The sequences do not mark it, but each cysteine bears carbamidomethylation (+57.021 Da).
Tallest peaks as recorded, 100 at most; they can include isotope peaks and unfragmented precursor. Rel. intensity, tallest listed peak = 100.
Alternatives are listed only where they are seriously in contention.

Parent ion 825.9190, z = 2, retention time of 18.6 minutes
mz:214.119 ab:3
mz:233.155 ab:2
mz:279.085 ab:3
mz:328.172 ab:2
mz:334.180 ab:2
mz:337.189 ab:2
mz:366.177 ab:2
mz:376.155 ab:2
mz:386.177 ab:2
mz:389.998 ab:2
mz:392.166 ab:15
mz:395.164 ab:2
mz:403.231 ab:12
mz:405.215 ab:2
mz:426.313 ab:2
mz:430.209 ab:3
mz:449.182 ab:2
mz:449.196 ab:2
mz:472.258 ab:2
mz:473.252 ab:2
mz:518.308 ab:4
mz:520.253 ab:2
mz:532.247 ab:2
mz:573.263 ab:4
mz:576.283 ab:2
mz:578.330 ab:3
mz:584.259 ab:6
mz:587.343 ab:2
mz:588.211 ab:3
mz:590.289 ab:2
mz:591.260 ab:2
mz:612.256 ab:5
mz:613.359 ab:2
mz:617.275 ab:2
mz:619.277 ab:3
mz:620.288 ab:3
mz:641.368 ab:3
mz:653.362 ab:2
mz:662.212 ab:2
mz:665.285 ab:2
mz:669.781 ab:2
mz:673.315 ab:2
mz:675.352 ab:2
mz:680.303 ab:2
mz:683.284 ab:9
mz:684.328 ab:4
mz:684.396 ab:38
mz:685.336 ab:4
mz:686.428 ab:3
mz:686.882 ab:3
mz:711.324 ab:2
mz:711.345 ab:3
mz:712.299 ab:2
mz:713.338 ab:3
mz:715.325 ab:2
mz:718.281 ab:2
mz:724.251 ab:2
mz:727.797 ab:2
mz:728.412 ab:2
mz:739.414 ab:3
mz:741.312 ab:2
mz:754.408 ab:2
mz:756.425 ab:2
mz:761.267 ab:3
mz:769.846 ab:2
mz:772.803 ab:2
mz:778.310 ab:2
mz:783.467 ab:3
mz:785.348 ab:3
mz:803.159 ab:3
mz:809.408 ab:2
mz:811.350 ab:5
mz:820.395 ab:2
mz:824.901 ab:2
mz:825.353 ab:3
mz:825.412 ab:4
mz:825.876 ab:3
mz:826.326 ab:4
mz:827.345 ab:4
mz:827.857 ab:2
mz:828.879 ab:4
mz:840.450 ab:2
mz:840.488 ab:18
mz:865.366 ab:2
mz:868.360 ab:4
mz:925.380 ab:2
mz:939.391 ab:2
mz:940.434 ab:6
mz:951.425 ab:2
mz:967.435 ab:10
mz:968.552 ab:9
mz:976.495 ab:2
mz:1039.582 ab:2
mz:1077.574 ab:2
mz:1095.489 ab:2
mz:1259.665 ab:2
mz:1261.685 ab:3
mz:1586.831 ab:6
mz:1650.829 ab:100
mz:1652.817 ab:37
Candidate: M[Oxidation]MIGYAQGVPAIVER - medium, 65%; alternatively MM[Oxidation]IGYAQGVPAIVER - very low, 30%
Same sequence; the site is what is uncertain.
Source protein: Nickel-dependent hydrogenase large subunit (Amuc_2129, B2UPR0); Position in protein: 399-413; Protein's organism: Akkermansia muciniphila; Measured neutral mass: 1649.823 Da
Labelled peaks for the leading candidate:
403.231 y(3)
587.343 y(5)
684.396 y(6)
783.467 y(7)
840.488 y(8)
968.552 y(9)
1039.582 y(10)
1259.665 y(12)
686.882 y(13) 2+
279.085 b(2)
392.166 b(3)
449.182 b(4)
612.256 b(5)
683.284 b(6)
811.350 b(7)
868.360 b(8)
967.435 b(9)
665.285 b(6)-H2O
1650.829 precursor

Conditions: The sample under study is from Akkermansia muciniphila ATCC BAA-835. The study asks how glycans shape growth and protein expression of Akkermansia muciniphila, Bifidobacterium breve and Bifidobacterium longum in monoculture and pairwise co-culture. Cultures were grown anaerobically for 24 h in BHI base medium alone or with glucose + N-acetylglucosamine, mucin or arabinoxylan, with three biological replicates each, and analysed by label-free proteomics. Sample conditions: strain: ATCC BAA-835; treatment: monoculture; medium: BHI base medium; material: cell pellet; time: 24 h. The peptides come from proteins digested with trypsin. Spectra from timsTOF Pro.